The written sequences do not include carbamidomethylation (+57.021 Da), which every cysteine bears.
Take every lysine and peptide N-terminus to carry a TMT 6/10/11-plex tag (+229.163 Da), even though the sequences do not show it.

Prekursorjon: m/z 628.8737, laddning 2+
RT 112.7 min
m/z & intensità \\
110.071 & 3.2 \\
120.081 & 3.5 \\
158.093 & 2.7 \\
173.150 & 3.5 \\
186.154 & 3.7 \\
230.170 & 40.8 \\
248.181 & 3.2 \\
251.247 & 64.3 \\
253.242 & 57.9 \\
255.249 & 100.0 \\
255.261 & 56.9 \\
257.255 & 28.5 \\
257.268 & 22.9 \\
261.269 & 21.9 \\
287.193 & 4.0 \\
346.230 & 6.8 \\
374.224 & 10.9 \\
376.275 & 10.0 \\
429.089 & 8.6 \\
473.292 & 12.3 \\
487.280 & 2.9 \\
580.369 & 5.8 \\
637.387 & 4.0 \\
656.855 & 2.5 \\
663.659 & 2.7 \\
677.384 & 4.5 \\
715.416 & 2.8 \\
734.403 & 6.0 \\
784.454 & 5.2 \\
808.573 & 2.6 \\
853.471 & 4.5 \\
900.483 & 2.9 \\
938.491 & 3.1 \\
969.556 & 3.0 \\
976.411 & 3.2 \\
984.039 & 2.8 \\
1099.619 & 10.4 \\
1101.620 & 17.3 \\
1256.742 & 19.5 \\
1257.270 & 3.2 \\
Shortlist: {"GSVFGGFK": 0.90}
Error: -0.2 ppm; Explained intensity: 23%; Bonds covered: 7 of 7; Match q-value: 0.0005; Precursor neutral mass: 1255.733 Da; Residues the ladder does not order: none
Labelled peaks:
ion	m/z
F immonium	120.08
cleaved tag	230.17
b1	287.19
a2	346.23
b2	374.22
y1	376.28
b3	473.29
y3	580.37
y4	637.39
b5	677.38
b6	734.40
y5	784.45
precursor	1256.74

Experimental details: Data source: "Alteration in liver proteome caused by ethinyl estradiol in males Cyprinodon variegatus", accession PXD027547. Taxonomy: Cyprinodon variegatus. The sample: run type: fraction series; material: liver; sex: male; TMT mix: 5 ethinyl estradiol 100 ng/L pools and 5 solvent control (DMSO) pools; time: 7 days exposure. The proteins had been digested by trypsin. Measurements were performed with LTQ Orbitrap Elite as the instrument.